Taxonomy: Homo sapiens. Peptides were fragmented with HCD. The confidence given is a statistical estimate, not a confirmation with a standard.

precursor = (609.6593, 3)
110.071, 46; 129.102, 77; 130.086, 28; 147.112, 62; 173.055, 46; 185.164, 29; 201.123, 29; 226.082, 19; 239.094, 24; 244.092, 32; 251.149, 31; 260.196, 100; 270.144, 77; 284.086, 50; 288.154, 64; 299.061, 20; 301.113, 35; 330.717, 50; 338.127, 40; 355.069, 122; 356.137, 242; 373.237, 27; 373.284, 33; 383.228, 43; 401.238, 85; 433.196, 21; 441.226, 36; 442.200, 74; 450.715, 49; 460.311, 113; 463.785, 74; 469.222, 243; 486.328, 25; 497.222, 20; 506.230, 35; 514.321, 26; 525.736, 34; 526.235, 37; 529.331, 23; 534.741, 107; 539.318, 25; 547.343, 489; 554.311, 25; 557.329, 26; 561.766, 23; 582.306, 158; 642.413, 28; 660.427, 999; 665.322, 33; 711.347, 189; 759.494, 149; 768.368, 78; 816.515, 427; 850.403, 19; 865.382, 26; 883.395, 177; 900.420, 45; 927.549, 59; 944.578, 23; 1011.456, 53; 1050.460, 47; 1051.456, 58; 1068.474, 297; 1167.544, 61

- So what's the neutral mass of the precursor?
  1825.956 Da; that is (m/z − 1.00728) times 3.

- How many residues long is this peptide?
  17 residues long.

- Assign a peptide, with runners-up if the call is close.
    SMHILEGDQGVISSLLK (99%)

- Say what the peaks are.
  immonium H (110.071), y1-H2O (129.102), y1-NH3 (130.086), y1 (147.112), internal GD (173.055), internal IS (201.123), internal DQ (244.092), internal HI (251.149), y2 (260.196), internal ISS-H2O (270.144), internal ISS (288.154), internal GDQ (301.113), y6^2 (330.717), b3-H2O (338.127), b3 (356.137), internal ISSL (401.238), b8-H2O^2 (433.196), a4 (441.226), b8^2 (442.200), y4 (460.311), y9-H2O^2 (463.785), b4 (469.222), b9-H2O^2 (497.222), b9^2 (506.230), b10-H2O^2 (525.736), b10-H2O^2+i (526.235), y5-H2O (529.331), b10^2 (534.741), y5 (547.343), a5 (554.311), b5 (582.306), y6-H2O (642.413), y6 (660.427), b6 (711.347), y7 (759.494), b7 (768.368), y8 (816.515), b8-H2O (865.382), b8 (883.395), y9-NH3 (927.549), y9 (944.578), b9 (1011.456), b10-H2O (1050.460), b10-NH3 (1051.456), b10 (1068.474), b11 (1167.544)

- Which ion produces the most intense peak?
  Ion y6 is the peak at m/z 660.427: the last 6 residues (ISSLLK), charge 1+.

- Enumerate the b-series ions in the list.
  b3, b4, b5, b6, b7, b8, b9, b10 and b11.

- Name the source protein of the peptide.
  Putative RNA-binding protein 15B (RBM15B, Q8NDT2), residues 736 to 752.